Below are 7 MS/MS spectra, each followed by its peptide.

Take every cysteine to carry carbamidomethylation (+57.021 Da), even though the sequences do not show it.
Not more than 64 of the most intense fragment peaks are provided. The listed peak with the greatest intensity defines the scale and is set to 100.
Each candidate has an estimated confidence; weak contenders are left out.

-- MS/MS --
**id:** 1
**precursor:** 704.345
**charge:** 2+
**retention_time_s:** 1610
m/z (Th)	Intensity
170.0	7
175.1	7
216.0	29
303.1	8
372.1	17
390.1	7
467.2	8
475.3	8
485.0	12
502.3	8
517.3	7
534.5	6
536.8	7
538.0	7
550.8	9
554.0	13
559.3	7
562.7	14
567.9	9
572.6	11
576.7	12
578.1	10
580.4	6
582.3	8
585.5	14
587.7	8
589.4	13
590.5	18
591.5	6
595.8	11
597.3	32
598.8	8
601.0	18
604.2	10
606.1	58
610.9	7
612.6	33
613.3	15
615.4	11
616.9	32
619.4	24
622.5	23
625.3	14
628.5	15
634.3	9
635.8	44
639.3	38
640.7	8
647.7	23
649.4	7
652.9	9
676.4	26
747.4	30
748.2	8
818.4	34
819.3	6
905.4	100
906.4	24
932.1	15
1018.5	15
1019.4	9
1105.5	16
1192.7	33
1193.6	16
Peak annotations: {"y1 +R": 175.1, "y5": 502.3, "y6 +S": 589.4, "y7 +S": 676.4, "y8 +A": 747.4, "y9 +A": 818.4, "y10 +S": 905.4, "y11 +I": 1018.5, "y12 +S": 1105.5, "y13 +S": 1192.7, "y13 2+": 597.3, "b2 +SQ": 216.0, "b3 +S": 303.1, "b4 +S": 390.1, "b4-H2O": 372.1, "a5": 475.3, "y8 M+1": 748.2, "y11 M+1": 1019.4, "y13 M+1": 1193.6}
Proposed sequence: SQSSISAASSANAAR (99%)

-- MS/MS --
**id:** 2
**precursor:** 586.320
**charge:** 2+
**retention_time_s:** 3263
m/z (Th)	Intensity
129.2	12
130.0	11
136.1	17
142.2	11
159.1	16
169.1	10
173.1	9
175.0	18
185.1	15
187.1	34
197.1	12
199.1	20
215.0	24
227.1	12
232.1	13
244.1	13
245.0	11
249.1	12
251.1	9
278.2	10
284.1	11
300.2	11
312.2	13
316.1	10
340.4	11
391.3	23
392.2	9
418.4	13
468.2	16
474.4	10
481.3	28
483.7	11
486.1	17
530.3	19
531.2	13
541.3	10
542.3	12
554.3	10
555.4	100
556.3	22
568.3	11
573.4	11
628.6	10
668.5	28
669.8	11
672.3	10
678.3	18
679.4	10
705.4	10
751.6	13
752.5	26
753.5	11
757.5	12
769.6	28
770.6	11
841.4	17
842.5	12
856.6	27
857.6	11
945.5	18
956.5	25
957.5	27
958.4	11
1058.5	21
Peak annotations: {"y1 +R": 175.0, "y2 +G": 232.1, "y5 +PII": 555.4, "y5 2+": 278.2, "y6 +L": 668.5, "y7 +T": 769.6, "y8 +S": 856.6, "b2 +AD": 187.1, "b3 +E": 316.1, "y7-H2O": 751.6, "y7-NH3": 752.5, "b2-H2O": 169.1, "b5-H2O": 486.1, "a2": 159.1, "y5 M+1": 556.3, "y7-NH3 M+1": 753.5, "y7 M+1": 770.6, "y8 M+1": 857.6}
Proposed sequence: ADESTLPIIGR (99%)

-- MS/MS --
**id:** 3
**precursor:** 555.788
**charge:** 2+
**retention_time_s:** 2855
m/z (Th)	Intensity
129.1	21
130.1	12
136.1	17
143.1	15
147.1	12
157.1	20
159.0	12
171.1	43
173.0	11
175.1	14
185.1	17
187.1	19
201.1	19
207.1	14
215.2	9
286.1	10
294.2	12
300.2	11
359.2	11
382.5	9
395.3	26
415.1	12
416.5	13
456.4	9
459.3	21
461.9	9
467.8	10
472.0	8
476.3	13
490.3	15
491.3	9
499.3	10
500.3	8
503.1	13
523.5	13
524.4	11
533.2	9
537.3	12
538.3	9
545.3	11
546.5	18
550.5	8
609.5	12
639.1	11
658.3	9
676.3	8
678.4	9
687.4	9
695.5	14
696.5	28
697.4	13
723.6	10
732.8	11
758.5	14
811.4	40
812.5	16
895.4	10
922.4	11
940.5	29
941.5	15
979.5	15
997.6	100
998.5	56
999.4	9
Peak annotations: {"y1 +K": 147.1, "y2 +F": 294.2, "y3 +T": 395.3, "y5 +TL": 609.5, "y6 +S": 696.5, "y7 +D": 811.4, "y8 +E": 940.5, "y9 +G": 997.6, "y9 2+": 499.3, "b2 +LG": 171.1, "b3 +E": 300.2, "b4 +D": 415.1, "y9-H2O": 979.5, "a2": 143.1, "y6 M+1": 697.4, "y7 M+1": 812.5, "y8 M+1": 941.5, "y9 M+1": 998.5}
Proposed sequence: LGEDSTLTFK (99%)

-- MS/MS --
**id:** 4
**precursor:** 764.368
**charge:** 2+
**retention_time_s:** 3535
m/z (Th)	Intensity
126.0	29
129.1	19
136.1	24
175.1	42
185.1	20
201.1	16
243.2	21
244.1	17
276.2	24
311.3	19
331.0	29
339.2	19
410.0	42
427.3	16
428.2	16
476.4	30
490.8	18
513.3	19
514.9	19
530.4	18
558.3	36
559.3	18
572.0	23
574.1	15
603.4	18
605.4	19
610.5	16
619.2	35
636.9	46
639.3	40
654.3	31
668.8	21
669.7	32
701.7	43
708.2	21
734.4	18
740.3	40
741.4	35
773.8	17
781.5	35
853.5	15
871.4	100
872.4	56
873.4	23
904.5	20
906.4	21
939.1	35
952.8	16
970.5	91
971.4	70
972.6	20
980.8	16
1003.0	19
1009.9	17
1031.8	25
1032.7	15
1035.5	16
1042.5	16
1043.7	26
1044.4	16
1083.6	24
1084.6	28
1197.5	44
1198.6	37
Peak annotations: {"y2 +TR": 276.2, "y4 +AE": 476.4, "y5 +Y": 639.3, "y6 +T": 740.3, "y7 +M": 871.4, "y8 +V": 970.5, "y9 +L": 1083.6, "y10 +N": 1197.5, "b3 +AMQ": 331.0, "b5 +NL": 558.3, "b2-H2O": 185.1, "b9-NH3": 1035.5, "y1 or a2": 175.1, "b4-H2O or y7-H2O 2+": 427.3, "Imm-Y": 136.1, "y7 M+1": 872.4, "y8 M+1": 971.4, "y10 M+1": 1198.6}
Proposed sequence: AMQNLVMTYAETR (99%)

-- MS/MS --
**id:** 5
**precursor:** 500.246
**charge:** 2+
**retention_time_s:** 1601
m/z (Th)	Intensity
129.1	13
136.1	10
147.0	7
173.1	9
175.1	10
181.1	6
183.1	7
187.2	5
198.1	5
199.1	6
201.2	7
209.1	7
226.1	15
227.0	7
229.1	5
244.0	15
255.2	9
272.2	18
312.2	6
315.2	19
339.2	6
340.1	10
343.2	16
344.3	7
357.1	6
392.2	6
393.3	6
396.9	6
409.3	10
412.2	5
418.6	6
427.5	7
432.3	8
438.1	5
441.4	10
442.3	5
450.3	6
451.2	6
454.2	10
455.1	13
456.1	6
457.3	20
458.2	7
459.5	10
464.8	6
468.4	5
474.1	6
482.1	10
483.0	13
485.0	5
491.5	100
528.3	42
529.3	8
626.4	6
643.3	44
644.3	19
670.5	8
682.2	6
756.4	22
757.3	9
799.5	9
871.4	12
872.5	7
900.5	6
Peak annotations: {"y1 +R": 175.1, "y2 +P": 272.2, "y3 +A": 343.2, "y4 +N": 457.3, "y4 2+": 229.1, "y5 +A": 528.3, "y6 +D": 643.3, "y7 +L": 756.4, "y8 +D": 871.4, "b2 +QD": 244.0, "b3 +L": 357.1, "y2-NH3": 255.2, "y6-NH3": 626.4, "b2-H2O": 226.1, "b3-H2O": 339.2, "b3-NH3": 340.1, "b4-H2O": 454.2, "b4-NH3": 455.1, "parent-H2O 2+": 491.5, "y4 M+1": 458.2, "y5 M+1": 529.3, "y6 M+1": 644.3, "y7 M+1": 757.3, "y8 M+1": 872.5}
Proposed sequence: QDLDANAPR (99%)

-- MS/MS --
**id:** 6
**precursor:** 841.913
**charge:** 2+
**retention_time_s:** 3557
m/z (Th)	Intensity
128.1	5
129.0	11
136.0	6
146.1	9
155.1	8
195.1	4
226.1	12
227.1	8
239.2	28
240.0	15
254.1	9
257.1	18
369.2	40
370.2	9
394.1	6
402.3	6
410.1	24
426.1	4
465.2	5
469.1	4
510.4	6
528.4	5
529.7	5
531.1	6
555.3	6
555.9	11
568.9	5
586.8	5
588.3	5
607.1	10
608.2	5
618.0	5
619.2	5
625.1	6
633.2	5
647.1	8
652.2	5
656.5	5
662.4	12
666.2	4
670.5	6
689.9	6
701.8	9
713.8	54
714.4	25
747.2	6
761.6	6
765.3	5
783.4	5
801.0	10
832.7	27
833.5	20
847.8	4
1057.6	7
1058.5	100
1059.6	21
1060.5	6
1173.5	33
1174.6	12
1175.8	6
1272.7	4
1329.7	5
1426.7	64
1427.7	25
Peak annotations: {"y4": 402.3, "y6 +ME": 662.4, "y10": 1058.5, "y10 2+": 529.7, "y11 +D": 1173.5, "y12 +V": 1272.7, "y13 +G": 1329.7, "y14 +P": 1426.7, "y14 2+": 713.8, "b2 +QQ": 257.1, "b2-H2O": 239.2, "b4-NH3": 394.1, "parent-H2O 2+": 832.7, "y10 M+1": 1059.6, "y11 M+1": 1174.6, "y14 M+1": 1427.7}
Proposed sequence: QQPGVDPEAVMEGVAR (99%)

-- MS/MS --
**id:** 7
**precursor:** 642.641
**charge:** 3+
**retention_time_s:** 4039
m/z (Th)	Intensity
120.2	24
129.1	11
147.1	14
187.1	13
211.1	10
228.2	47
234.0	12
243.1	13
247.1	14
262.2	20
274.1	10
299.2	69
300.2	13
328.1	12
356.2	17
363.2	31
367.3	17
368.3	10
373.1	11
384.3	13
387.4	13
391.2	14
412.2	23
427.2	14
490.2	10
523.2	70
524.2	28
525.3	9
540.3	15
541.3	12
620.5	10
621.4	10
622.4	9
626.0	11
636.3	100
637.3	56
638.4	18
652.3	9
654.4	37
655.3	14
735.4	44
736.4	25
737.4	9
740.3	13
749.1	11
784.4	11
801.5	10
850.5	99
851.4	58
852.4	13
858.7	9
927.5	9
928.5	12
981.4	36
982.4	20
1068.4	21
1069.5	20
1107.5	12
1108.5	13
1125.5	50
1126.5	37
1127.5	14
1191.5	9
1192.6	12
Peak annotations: {"y1 +K": 147.1, "y2 +D": 262.2, "y3 +T": 363.2, "y4 +C": 523.2, "y5 +L": 636.3, "y6 +V": 735.4, "y7 +D": 850.5, "y8 +M": 981.4, "y9 +S": 1068.4, "y10 +G": 1125.5, "b2 +LN": 228.2, "b3 +A": 299.2, "b4 +I": 412.2, "b5 +Q": 540.3, "b6 +N": 654.4, "b7 +F": 801.5, "b11": 1191.5, "y1-H2O": 129.1, "y10-H2O": 1107.5, "y10-NH3": 1108.5, "b2-NH3": 211.1, "b7-NH3": 784.4, "b9-H2O": 927.5, "a4": 384.3, "Imm-F": 120.2, "y4 M+1": 524.2, "b6 M+1": 655.3, "y6 M+1": 736.4, "y7 M+1": 851.4, "y8 M+1": 982.4, "y10 M+1": 1126.5}
Proposed sequence: LNAIQNFGSMDVLCTDK (99%)

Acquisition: Enzyme used for proteolysis: trypsin. Spectra were recorded on Orbitrap Fusion using HCD fragmentation. The fragment scans are low resolution (about ±0.5 m/z).